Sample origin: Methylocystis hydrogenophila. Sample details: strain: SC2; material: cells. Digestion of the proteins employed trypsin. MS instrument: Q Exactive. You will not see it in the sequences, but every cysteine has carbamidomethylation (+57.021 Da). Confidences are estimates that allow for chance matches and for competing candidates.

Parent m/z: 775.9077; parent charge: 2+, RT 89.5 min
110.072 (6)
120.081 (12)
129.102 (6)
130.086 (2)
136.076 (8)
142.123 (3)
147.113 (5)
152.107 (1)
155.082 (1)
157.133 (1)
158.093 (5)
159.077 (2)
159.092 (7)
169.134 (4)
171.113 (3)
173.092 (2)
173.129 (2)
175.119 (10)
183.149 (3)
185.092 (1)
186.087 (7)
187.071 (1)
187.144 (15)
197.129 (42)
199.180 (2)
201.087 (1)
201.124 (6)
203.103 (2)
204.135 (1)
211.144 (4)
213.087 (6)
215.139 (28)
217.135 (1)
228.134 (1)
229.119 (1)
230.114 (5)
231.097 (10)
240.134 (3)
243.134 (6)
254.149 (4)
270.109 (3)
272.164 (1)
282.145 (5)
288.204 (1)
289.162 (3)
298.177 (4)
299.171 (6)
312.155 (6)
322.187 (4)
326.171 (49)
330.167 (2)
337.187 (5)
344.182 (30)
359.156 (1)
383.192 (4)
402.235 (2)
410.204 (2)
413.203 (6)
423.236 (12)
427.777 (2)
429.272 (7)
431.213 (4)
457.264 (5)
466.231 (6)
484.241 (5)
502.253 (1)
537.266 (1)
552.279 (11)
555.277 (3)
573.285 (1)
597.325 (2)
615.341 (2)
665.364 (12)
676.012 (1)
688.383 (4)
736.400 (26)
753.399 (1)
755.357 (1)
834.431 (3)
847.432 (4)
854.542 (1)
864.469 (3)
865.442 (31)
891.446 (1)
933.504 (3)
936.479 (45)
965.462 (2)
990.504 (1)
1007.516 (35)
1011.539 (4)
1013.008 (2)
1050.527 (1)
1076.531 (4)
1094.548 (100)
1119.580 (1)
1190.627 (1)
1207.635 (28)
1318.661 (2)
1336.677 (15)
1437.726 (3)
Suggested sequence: LTEISAAEALETFR [firm]
Backbone bonds with an ion: 13 of 13
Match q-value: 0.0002
Observed mass: 1549.801 Da
Ion assignments:
y10: 1094.548
b3-H2O: 326.171
y8: 936.479
b2-H2O: 197.129
y9: 1007.516
y7: 865.442
b3: 344.182
b2: 215.139
y11: 1207.635
y6: 736.400
a2: 187.144
y12: 1336.677
imm F: 120.081
y3: 423.236
y5: 665.364
y4: 552.279
int. TE: 231.097
y1: 175.119
a4: 429.272
int. TE-H2O: 213.087
int. EI: 243.134
int. EIS-H2O: 312.155
int. IS: 201.124
y1-NH3: 158.093
b4: 457.264
int. SAA: 230.114
y10-H2O: 1076.531
y2: 322.187
int. TEIS: 431.213
y7-H2O: 847.432
y13: 1437.726
int. TE-CO: 203.103
b6: 615.341
b6-H2O: 597.325
int. SA: 159.077
y12-H2O: 1318.661
int. IS-CO: 173.129
int. AE-CO: 173.092
int. EIS: 330.167
int. AE: 201.087
int. SAAE: 359.156